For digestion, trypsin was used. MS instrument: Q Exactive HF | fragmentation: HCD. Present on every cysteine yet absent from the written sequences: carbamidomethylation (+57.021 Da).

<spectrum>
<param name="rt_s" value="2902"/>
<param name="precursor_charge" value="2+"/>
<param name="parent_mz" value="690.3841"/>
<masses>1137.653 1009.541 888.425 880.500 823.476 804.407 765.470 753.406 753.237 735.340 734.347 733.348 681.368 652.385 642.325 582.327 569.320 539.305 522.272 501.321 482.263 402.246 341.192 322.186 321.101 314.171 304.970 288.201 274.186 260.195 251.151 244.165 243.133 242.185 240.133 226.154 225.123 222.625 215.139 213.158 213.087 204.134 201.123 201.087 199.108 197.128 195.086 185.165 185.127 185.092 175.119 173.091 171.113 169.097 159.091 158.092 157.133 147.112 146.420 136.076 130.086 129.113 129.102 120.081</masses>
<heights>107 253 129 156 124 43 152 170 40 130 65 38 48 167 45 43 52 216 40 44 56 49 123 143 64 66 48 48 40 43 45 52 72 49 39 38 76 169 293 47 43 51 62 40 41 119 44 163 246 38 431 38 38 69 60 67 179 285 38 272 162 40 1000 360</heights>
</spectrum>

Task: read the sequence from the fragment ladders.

The precursor ion (m/z 690.3841, charge 2+) has a neutral mass of 1378.754 Da.

In the y series, reading runs from the C-terminus and begins at water plus a proton (19.018):
y1 175.119: +156.101 = R
y2 288.201: +113.082 = L/I
y3 402.246: +114.045 = N
y4 539.305: +137.059 = H
y5 652.385: +113.080 = L/I
y6 765.470: +113.085 = L/I
y7 880.500: +115.030 = D
y8 1009.541: +129.041 = E
y9 1137.653: +128.112 = K
From the last y ion up to MH+: 242.11 = a gap that could be E + L/I, or N + Q

Partial sequence: [gap 242.11]KEDLLHNLR. Mass does not tell L from I, so L stands for either.

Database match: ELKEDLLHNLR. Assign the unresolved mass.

EL weighs 242.127, for the gap of 242.11.
The whole peptide comes to 1378.757 Da, against 1378.754 measured.

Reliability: 0.99
Peaks accounted for: 175.119 [y1]; 288.201 [y2]; 402.246 [y3]; 539.305 [y4]; 652.385 [y5]; 765.470 [y6]; 880.500 [y7]; 1009.541 [y8]; 1137.653 [y9]; 569.320 [y9(2+)]; 243.133 [b2]; 158.092 [y1-NH3]; 522.272 [y4-NH3]; 225.123 [b2-H2O]; 482.263 [b4-H2O]; 215.139 [a2]; 681.368 [prec-H2O(2+)]; 129.113 [R immonium]